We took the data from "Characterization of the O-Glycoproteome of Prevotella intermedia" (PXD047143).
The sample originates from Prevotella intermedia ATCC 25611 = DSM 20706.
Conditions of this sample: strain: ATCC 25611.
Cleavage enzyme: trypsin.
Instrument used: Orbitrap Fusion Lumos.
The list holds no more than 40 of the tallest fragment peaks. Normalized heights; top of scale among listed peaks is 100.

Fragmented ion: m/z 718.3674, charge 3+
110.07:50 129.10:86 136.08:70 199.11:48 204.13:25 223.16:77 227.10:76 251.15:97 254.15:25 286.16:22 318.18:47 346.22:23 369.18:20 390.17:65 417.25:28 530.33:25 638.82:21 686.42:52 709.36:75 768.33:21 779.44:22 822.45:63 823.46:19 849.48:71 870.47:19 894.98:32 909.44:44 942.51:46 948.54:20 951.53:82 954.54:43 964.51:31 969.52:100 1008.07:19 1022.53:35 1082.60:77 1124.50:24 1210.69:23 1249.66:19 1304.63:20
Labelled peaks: y2 +GK = 204.13 | y3 +N = 318.18 | y4 +V = 417.25 | y5 +L = 530.33 | y7 +GV = 686.42 | y8 +Y = 849.48 | y11 +DWV = 1249.66 | b2 +PE = 227.10 | b3 +Y = 390.17 | y1-H2O = 129.10 | a2 = 199.11 | imm. Y = 136.08
Proposed sequence: PEYISGEKDWVYGVLVNGK
Certainty: 99%
Modifications: none
Molecular formula: C100H149N23O30
Error: -1.7 ppm
Share of listed intensity explained: 35%
Bonds covered: 9 of 18
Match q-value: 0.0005
Measured neutral mass: 2152.080 Da